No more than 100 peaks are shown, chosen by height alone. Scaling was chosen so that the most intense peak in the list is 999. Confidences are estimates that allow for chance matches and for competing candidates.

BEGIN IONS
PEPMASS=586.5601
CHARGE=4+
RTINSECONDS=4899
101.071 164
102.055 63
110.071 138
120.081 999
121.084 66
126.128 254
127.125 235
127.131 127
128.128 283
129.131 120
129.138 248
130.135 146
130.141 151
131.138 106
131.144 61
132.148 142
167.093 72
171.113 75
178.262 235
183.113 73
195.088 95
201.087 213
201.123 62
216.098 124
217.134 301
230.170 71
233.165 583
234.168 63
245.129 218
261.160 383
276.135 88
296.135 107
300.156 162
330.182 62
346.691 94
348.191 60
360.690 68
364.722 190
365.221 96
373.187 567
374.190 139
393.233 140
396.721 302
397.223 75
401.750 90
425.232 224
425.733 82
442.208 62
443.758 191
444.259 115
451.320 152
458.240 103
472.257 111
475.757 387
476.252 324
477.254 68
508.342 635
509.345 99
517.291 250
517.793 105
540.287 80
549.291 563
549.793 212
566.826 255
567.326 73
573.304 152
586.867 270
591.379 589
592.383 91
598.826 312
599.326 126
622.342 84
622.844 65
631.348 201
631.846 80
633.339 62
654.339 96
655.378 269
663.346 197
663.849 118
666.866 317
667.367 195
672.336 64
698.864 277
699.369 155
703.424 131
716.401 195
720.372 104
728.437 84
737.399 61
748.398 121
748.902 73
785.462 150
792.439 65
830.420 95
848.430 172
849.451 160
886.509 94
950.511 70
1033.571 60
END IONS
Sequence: FLSQPFQVAEVFTGHM(+15.99)GK(+304.21)
Confidence: secure
Not ruled out: none found
Chemical formula: C102[13C]7H164N24[15N]2O29S | Mass error: +2.5 ppm | Matched intensity: 93% | Backbone bonds with an ion: 17 of 17 | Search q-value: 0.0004 | Protein match: ATP synthase F(1) complex catalytic subunit beta, mitochondrial (Atp5f1b, P56480) | Protein positions: 463-480
Peak identities:
101.071	immonium Q
102.055	immonium E
110.071	immonium H
120.081	immonium F
121.084	immonium F isotope
126.128	reporter ion
127.125	reporter ion
127.131	reporter ion
128.128	reporter ion
129.131	reporter ion
129.138	reporter ion
130.135	reporter ion
130.141	reporter ion
131.138	reporter ion
131.144	reporter ion
132.148	reporter ion
167.093	internal GH-CO
171.113	internal VA
183.113	internal LS-H2O
195.088	internal GH
201.087	internal AE
201.123	internal LS
216.098	internal SQ
217.134	internal PF-CO
233.165	a2+
234.168	a2+ isotope
245.129	internal PF
261.160	b2+
276.135	internal FQ
296.135	internal TGH
300.156	internal VAE
330.182	b3-H2O+
348.191	b3+
364.722	y4-CH4SO++
365.221	y4-CH4SO++ isotope
373.187	internal QPF
374.190	internal QPF isotope
393.233	y5-CH4SO++
396.721	y4++
397.223	y4++ isotope
425.232	y5++
425.733	y5++ isotope
443.758	y6-CH4SO++
444.259	y6-CH4SO++ isotope
451.320	y1+
458.240	b4-H2O+
472.257	internal PFQV
475.757	y6++
476.252	b4+
477.254	b4+ isotope
508.342	y2+
509.345	y2+ isotope
517.291	y7-CH4SO++
517.793	y7-CH4SO++ isotope
540.287	y7-H2O++
549.291	y7++
549.793	y17++++
566.826	y8-CH4SO++
567.326	y8-CH4SO++ isotope
573.304	b5+
591.379	y3-CH4SO+
592.383	y3-CH4SO+ isotope
598.826	y8++
599.326	y8++ isotope
631.348	y9-CH4SO++
631.846	y9-CH4SO++ isotope
654.339	y9-H2O++
655.378	y3+
663.346	y9++
663.849	y9++ isotope
666.866	y10-CH4SO++
667.367	y10-CH4SO++ isotope
672.336	internal PFQVAE
698.864	y10++
699.369	y10++ isotope
716.401	y11-CH4SO++
720.372	b6+
728.437	y4-CH4SO+
748.398	y11++
748.902	y11++ isotope
785.462	y5-CH4SO+
792.439	y4+
830.420	b7-H2O+
848.430	b7+
849.451	y5+
886.509	y6-CH4SO+
950.511	y6+
1033.571	y7-CH4SO+

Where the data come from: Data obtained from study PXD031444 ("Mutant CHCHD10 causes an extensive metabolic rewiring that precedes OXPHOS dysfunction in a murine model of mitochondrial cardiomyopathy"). Taxonomy: Mus musculus. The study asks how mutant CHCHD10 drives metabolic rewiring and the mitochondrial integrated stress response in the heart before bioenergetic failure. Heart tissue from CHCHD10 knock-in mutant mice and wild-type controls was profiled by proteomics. Sample details: material: heart. Digested with trypsin. Fragment spectra were generated by HCD and measured on Orbitrap Fusion Lumos.